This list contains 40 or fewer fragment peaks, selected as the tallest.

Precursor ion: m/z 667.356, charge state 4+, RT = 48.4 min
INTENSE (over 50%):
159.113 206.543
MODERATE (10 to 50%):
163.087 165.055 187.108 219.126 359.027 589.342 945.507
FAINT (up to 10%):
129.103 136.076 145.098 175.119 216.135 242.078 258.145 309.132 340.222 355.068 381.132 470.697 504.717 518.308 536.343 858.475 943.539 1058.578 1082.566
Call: SVATGSDYGLSISKEILENLANTKR [0.90]
Modifications: none; Formula: C114H192N32O41; Explained intensity: 51%; Backbone bonds with an ion: 10 of 24; Taxon: Pyrococcus furiosus; Order taken from the database: S1-V2, T4-S6, D7-Y8, G9-L10, S11-I16, E18-L20, N22-K24
Peaks accounted for: 136.08 imm(Y); 159.11 a2; 175.12 y1; 187.11 b2; 216.14 int. SK; 258.15 b3; 518.31 y4; 589.34 y5; 858.48 y15^2; 943.54 y17^2; 945.51 y8; 1058.58 y9; 1082.57 y19^2

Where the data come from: Species sampled: Pyrococcus furiosus. The sample: material: His-tag affinity eluate from cell lysate; genotype: His-tagged rpoD (RNA polymerase subunit D); treatment: pulldown bait: His-tagged RNA polymerase; time: 12 hours growth; medium: half-strength SME with yeast extract, peptone, pyruvate; setting: 95 °C, anaerobic. Peptides were generated by digestion with trypsin. MS instrument: Q Exactive HF.